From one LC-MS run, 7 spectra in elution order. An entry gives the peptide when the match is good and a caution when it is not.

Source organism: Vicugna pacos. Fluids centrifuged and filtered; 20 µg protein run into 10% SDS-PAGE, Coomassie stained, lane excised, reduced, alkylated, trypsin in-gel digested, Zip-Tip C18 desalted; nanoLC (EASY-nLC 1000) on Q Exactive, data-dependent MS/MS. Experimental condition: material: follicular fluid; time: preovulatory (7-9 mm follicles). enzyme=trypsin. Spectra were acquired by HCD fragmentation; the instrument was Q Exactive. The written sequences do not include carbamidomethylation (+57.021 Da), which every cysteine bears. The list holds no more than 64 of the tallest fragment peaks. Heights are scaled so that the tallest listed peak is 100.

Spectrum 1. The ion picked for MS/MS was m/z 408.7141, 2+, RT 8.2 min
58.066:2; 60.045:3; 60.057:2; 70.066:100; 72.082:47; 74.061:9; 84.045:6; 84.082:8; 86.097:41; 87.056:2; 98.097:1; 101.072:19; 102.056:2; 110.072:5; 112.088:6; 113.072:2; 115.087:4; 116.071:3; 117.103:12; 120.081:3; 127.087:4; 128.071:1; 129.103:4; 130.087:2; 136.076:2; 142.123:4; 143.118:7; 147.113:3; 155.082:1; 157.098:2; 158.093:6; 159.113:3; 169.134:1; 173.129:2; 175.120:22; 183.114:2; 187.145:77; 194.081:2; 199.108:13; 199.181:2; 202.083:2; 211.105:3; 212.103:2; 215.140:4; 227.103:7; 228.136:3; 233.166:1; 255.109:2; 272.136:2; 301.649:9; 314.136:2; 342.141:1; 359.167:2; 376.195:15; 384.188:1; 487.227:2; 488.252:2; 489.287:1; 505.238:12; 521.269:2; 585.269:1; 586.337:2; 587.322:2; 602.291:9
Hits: {"TLPESNR": 0.90}
Calculated monoisotopic mass: 815.4137 Da
Error: -0.1 ppm
Backbone bonds with an ion: 4 of 6
Organism: Vicugna pacos
Precursor neutral mass: 815.414 Da
Identified fragments:
58.066:2 unassigned; 60.045:3 imm(S); 60.057:2 unassigned; 70.066:100 imm(P); 72.082:47 unassigned; 74.061:9 a1; 84.045:6 imm(E-H2O); 84.082:8 unassigned; 86.097:41 imm(L/I); 87.056:2 imm(N); 98.097:1 unassigned; 101.072:19 unassigned; 102.056:2 imm(E); 110.072:5 unassigned; 112.088:6 imm(R-NH3); 113.072:2 unassigned; 115.087:4 unassigned; 116.071:3 unassigned; 117.103:12 unassigned; 120.081:3 unassigned; 127.087:4 unassigned; 128.071:1 unassigned; 129.103:4 unassigned; 130.087:2 unassigned; 136.076:2 unassigned; 142.123:4 unassigned; 143.118:7 unassigned; 147.113:3 unassigned; 155.082:1 unassigned; 157.098:2 unassigned; 158.093:6 y1-NH3; 159.113:3 unassigned; 169.134:1 unassigned; 173.129:2 unassigned; 175.120:22 y1; 183.114:2 unassigned; 187.145:77 a2; 194.081:2 unassigned; 199.108:13 int(PE-CO); 199.181:2 unassigned; 202.083:2 int(SN); 211.105:3 unassigned; 212.103:2 unassigned; 215.140:4 b2; 227.103:7 int(PE); 228.136:3 unassigned; 233.166:1 unassigned; 255.109:2 unassigned; 272.136:2 y2-NH3; 301.649:9 y5^2; 314.136:2 int(PES); 342.141:1 unassigned; 359.167:2 y3-NH3; 376.195:15 y3; 384.188:1 unassigned; 487.227:2 y4-H2O; 488.252:2 unassigned; 489.287:1 unassigned; 505.238:12 y4; 521.269:2 unassigned; 585.269:1 y5-NH3; 586.337:2 unassigned; 587.322:2 unassigned; 602.291:9 y5

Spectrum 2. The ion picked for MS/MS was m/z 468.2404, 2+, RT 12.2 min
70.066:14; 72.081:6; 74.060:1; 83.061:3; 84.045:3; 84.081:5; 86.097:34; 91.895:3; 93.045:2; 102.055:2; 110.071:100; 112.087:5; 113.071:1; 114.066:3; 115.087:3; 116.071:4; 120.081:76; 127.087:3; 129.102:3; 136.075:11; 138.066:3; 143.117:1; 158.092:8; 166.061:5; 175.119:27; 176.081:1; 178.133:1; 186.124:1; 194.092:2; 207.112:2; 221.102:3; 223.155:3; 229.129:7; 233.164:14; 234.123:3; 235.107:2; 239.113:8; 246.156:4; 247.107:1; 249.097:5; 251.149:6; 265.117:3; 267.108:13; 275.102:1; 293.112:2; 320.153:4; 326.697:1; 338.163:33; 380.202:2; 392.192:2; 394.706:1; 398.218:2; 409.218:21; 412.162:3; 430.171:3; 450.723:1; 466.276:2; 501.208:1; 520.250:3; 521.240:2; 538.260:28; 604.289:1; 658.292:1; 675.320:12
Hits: {"FLHEYAR": 0.99}
Calculated monoisotopic mass: 934.4661 Da
Error: +0.2 ppm
Backbone bonds with an ion: 6 of 6
Organism: Vicugna pacos
Precursor neutral mass: 934.466 Da
Identified fragments:
70.066:14 unassigned; 72.081:6 unassigned; 74.060:1 unassigned; 83.061:3 unassigned; 84.045:3 imm(E-H2O); 84.081:5 unassigned; 86.097:34 imm(L/I); 91.895:3 unassigned; 93.045:2 unassigned; 102.055:2 imm(E); 110.071:100 imm(H); 112.087:5 imm(R-NH3); 113.071:1 unassigned; 114.066:3 unassigned; 115.087:3 unassigned; 116.071:4 unassigned; 120.081:76 imm(F); 127.087:3 unassigned; 129.102:3 unassigned; 136.075:11 imm(Y); 138.066:3 unassigned; 143.117:1 unassigned; 158.092:8 y1-NH3; 166.061:5 unassigned; 175.119:27 y1; 176.081:1 unassigned; 178.133:1 unassigned; 186.124:1 unassigned; 194.092:2 unassigned; 207.112:2 int(YA-CO); 221.102:3 unassigned; 223.155:3 int(LH-CO); 229.129:7 y2-NH3; 233.164:14 a2; 234.123:3 unassigned; 235.107:2 int(YA); 239.113:8 int(HE-CO); 246.156:4 y2; 247.107:1 unassigned; 249.097:5 int(HE-H2O); 251.149:6 int(LH); 265.117:3 int(EY-CO); 267.108:13 int(HE); 275.102:1 int(EY-H2O); 293.112:2 int(EY); 320.153:4 unassigned; 326.697:1 unassigned; 338.163:33 y5^2; 380.202:2 unassigned; 392.192:2 y3-NH3; 394.706:1 y6^2; 398.218:2 b3; 409.218:21 y3; 412.162:3 int(HEY-H2O); 430.171:3 int(HEY); 450.723:1 unassigned; 466.276:2 unassigned; 501.208:1 int(HEYA); 520.250:3 y4-H2O; 521.240:2 unassigned; 538.260:28 y4; 604.289:1 unassigned; 658.292:1 y5-NH3; 675.320:12 y5

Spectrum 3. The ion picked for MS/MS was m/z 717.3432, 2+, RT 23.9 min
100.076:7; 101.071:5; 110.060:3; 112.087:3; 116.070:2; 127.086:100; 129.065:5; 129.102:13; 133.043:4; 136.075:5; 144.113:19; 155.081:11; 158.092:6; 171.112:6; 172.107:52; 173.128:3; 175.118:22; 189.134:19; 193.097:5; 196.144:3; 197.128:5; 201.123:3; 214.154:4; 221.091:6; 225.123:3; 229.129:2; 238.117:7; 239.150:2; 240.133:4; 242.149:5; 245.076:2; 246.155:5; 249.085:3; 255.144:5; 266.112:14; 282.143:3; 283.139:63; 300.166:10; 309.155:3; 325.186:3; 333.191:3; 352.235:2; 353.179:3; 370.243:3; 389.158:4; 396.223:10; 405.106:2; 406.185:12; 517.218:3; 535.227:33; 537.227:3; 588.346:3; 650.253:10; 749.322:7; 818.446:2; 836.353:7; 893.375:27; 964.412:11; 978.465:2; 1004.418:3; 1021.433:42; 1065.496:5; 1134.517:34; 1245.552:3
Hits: {"(+43.01)-KQLGAGSVDECAR": 0.90}
Calculated monoisotopic mass: 1432.6729 Da
Error: -0.7 ppm
Backbone bonds with an ion: 12 of 12
Organism: Vicugna pacos
Precursor neutral mass: 1432.672 Da
Identified fragments:
100.076:7 unassigned; 101.071:5 imm(Q); 110.060:3 unassigned; 112.087:3 imm(R-NH3); 116.070:2 unassigned; 127.086:100 unassigned; 129.065:5 int(GA); 129.102:13 unassigned; 133.043:4 imm(C(cam)); 136.075:5 unassigned; 144.113:19 a1; 155.081:11 unassigned; 158.092:6 y1-NH3; 171.112:6 int(LG); 172.107:52 b1; 173.128:3 unassigned; 175.118:22 y1; 189.134:19 unassigned; 193.097:5 unassigned; 196.144:3 unassigned; 197.128:5 unassigned; 201.123:3 unassigned; 214.154:4 int(QL-CO); 221.091:6 unassigned; 225.123:3 unassigned; 229.129:2 y2-NH3; 238.117:7 unassigned; 239.150:2 unassigned; 240.133:4 unassigned; 242.149:5 int(QL); 245.076:2 int(DE); 246.155:5 y2; 249.085:3 unassigned; 255.144:5 unassigned; 266.112:14 unassigned; 282.143:3 unassigned; 283.139:63 b2-NH3; 300.166:10 b2; 309.155:3 unassigned; 325.186:3 unassigned; 333.191:3 unassigned; 352.235:2 unassigned; 353.179:3 unassigned; 370.243:3 unassigned; 389.158:4 y3-NH3; 396.223:10 b3-NH3; 405.106:2 int(DEC); 406.185:12 y3; 517.218:3 y4-H2O; 535.227:33 y4; 537.227:3 unassigned; 588.346:3 unassigned; 650.253:10 y5; 749.322:7 y6; 818.446:2 unassigned; 836.353:7 y7; 893.375:27 y8; 964.412:11 y9; 978.465:2 unassigned; 1004.418:3 unassigned; 1021.433:42 y10; 1065.496:5 unassigned; 1134.517:34 y11; 1245.552:3 y12-NH3

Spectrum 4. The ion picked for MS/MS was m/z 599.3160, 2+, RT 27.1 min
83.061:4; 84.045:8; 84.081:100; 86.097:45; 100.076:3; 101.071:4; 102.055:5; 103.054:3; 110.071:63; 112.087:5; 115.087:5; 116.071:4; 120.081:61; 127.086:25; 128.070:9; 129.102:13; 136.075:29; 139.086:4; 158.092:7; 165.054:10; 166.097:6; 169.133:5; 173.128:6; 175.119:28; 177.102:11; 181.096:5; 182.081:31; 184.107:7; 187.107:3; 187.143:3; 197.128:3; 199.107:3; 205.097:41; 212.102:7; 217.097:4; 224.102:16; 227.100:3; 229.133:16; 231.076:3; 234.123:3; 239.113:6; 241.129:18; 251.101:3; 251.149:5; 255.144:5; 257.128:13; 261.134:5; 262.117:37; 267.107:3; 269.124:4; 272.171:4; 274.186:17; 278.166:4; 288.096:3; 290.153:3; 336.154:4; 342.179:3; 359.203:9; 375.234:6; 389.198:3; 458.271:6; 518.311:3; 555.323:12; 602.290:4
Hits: no confident match
Precursor neutral mass: 1196.617 Da

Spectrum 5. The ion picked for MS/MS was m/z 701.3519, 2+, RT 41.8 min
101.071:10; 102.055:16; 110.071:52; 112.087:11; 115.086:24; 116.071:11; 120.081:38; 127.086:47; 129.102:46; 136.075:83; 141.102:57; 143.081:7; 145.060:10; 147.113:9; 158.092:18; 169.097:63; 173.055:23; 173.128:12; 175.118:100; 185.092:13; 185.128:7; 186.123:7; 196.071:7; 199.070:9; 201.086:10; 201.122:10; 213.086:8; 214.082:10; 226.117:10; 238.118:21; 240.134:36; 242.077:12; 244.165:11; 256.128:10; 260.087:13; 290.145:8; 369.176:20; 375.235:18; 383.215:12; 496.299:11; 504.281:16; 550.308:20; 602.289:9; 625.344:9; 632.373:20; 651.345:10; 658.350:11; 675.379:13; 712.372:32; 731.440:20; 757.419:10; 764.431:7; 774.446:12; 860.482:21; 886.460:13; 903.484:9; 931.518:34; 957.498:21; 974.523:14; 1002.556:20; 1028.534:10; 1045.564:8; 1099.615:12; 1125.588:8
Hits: {"DGSPAAEVK(+43.01)ETVR": 0.90}
Calculated monoisotopic mass: 1400.6896 Da
Error: -0.2 ppm
Backbone bonds with an ion: 10 of 12
Organism: Vicugna pacos
Precursor neutral mass: 1400.689 Da
Identified fragments:
101.071:10 unassigned; 102.055:16 imm(E); 110.071:52 unassigned; 112.087:11 imm(R-NH3); 115.086:24 unassigned; 116.071:11 unassigned; 120.081:38 unassigned; 127.086:47 unassigned; 129.102:46 unassigned; 136.075:83 unassigned; 141.102:57 unassigned; 143.081:7 unassigned; 145.060:10 a2; 147.113:9 unassigned; 158.092:18 y1-NH3; 169.097:63 unassigned; 173.055:23 b2; 173.128:12 unassigned; 175.118:100 y1; 185.092:13 unassigned; 185.128:7 unassigned; 186.123:7 unassigned; 196.071:7 unassigned; 199.070:9 unassigned; 201.086:10 unassigned; 201.122:10 unassigned; 213.086:8 unassigned; 214.082:10 unassigned; 226.117:10 unassigned; 238.118:21 int(SPA-H2O); 240.134:36 int(PAA); 242.077:12 b3-H2O; 244.165:11 unassigned; 256.128:10 int(SPA); 260.087:13 b3; 290.145:8 unassigned; 369.176:20 int(PAAE); 375.235:18 y3; 383.215:12 unassigned; 496.299:11 unassigned; 504.281:16 y4; 550.308:20 unassigned; 602.289:9 unassigned; 625.344:9 unassigned; 632.373:20 unassigned; 651.345:10 unassigned; 658.350:11 y5-NH3; 675.379:13 y5; 712.372:32 unassigned; 731.440:20 unassigned; 757.419:10 y6-NH3; 764.431:7 unassigned; 774.446:12 y6; 860.482:21 unassigned; 886.460:13 y7-NH3; 903.484:9 y7; 931.518:34 unassigned; 957.498:21 y8-NH3; 974.523:14 y8; 1002.556:20 unassigned; 1028.534:10 y9-NH3; 1045.564:8 y9; 1099.615:12 unassigned; 1125.588:8 y10-NH3

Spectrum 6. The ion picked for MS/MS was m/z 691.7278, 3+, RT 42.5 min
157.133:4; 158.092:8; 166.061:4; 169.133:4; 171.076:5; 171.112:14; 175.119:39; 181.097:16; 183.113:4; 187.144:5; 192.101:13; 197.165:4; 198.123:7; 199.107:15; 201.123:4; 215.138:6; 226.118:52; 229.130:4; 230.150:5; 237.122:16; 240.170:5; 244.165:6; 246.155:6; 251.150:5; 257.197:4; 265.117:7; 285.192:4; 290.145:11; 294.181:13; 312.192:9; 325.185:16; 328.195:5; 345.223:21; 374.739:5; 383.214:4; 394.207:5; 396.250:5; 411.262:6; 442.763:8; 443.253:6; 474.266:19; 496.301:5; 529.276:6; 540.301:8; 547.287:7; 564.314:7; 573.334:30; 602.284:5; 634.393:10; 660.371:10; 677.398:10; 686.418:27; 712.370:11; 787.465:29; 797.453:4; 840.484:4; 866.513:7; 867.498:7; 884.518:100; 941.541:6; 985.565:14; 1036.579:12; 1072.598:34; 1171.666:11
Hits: {"YTKK(+43.01)LPQVSTPTLVEVAR": 0.70, "YTK(+43.01)KLPQVSTPTLVEVAR": 0.15}
The fragments leave the site open.
Organism: Vicugna pacos
Precursor neutral mass: 2072.162 Da
Identified fragments under the best match:
157.133:4 unassigned; 158.092:8 y1-NH3; 166.061:4 unassigned; 169.133:4 unassigned; 171.076:5 unassigned; 171.112:14 int(VA); 175.119:39 y1; 181.097:16 int(TP-H2O); 183.113:4 unassigned; 187.144:5 int(TL-CO); 192.101:13 unassigned; 197.165:4 unassigned; 198.123:7 int(PQ-CO); 199.107:15 int(TP); 201.123:4 unassigned; 215.138:6 int(TL); 226.118:52 int(PQ); 229.130:4 y2-NH3; 230.150:5 int(TK); 237.122:16 a2; 240.170:5 unassigned; 244.165:6 unassigned; 246.155:6 y2; 251.150:5 unassigned; 257.197:4 int(K(+43.01)L-CO); 265.117:7 b2; 285.192:4 int(K(+43.01)L); 290.145:11 unassigned; 294.181:13 int(PTL-H2O); 312.192:9 int(PTL); 325.185:16 int(PQV); 328.195:5 y3-NH3; 345.223:21 y3; 374.739:5 unassigned; 383.214:4 unassigned; 394.207:5 unassigned; 396.250:5 unassigned; 411.262:6 int(PTLV); 442.763:8 y8^2; 443.253:6 unassigned; 474.266:19 y4; 496.301:5 unassigned; 529.276:6 unassigned; 540.301:8 int(PTLVE); 547.287:7 b4-NH3; 564.314:7 b4; 573.334:30 y5; 602.284:5 unassigned; 634.393:10 unassigned; 660.371:10 b5-NH3; 677.398:10 b5; 686.418:27 y6; 712.370:11 unassigned; 787.465:29 y7; 797.453:4 unassigned; 840.484:4 unassigned; 866.513:7 y8-H2O; 867.498:7 y8-NH3; 884.518:100 y8; 941.541:6 unassigned; 985.565:14 y9; 1036.579:12 unassigned; 1072.598:34 y10; 1171.666:11 y11

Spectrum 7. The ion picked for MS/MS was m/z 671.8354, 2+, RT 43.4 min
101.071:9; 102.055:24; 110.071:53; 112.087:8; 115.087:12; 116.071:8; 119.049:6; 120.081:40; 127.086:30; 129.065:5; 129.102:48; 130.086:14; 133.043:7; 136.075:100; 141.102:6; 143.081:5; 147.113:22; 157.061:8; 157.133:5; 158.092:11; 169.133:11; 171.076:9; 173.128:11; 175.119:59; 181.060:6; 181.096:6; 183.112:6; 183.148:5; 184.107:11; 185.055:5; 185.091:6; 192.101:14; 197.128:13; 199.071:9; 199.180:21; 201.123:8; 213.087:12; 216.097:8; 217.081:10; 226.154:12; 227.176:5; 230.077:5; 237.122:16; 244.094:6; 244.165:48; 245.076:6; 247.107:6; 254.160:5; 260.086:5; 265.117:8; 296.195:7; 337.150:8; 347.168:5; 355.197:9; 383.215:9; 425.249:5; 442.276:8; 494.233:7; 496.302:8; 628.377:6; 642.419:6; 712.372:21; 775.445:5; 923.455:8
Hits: {"YTDSTFSVPVAR": 0.75}
Precursor neutral mass: 1341.656 Da
Identified fragments:
101.071:9 unassigned; 102.055:24 unassigned; 110.071:53 unassigned; 112.087:8 imm(R-NH3); 115.087:12 unassigned; 116.071:8 unassigned; 119.049:6 unassigned; 120.081:40 imm(F); 127.086:30 unassigned; 129.065:5 unassigned; 129.102:48 unassigned; 130.086:14 unassigned; 133.043:7 unassigned; 136.075:100 imm(Y); 141.102:6 unassigned; 143.081:5 unassigned; 147.113:22 unassigned; 157.061:8 unassigned; 157.133:5 unassigned; 158.092:11 y1-NH3; 169.133:11 unassigned; 171.076:9 unassigned; 173.128:11 unassigned; 175.119:59 y1; 181.060:6 unassigned; 181.096:6 unassigned; 183.112:6 unassigned; 183.148:5 unassigned; 184.107:11 unassigned; 185.055:5 unassigned; 185.091:6 unassigned; 192.101:14 unassigned; 197.128:13 unassigned; 199.071:9 unassigned; 199.180:21 unassigned; 201.123:8 unassigned; 213.087:12 unassigned; 216.097:8 unassigned; 217.081:10 unassigned; 226.154:12 unassigned; 227.176:5 unassigned; 230.077:5 unassigned; 237.122:16 a2; 244.094:6 unassigned; 244.165:48 unassigned; 245.076:6 unassigned; 247.107:6 b2-H2O; 254.160:5 unassigned; 260.086:5 unassigned; 265.117:8 b2; 296.195:7 int(VPV); 337.150:8 unassigned; 347.168:5 unassigned; 355.197:9 unassigned; 383.215:9 unassigned; 425.249:5 y4-NH3; 442.276:8 y4; 494.233:7 unassigned; 496.302:8 unassigned; 628.377:6 y6; 642.419:6 unassigned; 712.372:21 unassigned; 775.445:5 y7; 923.455:8 unassigned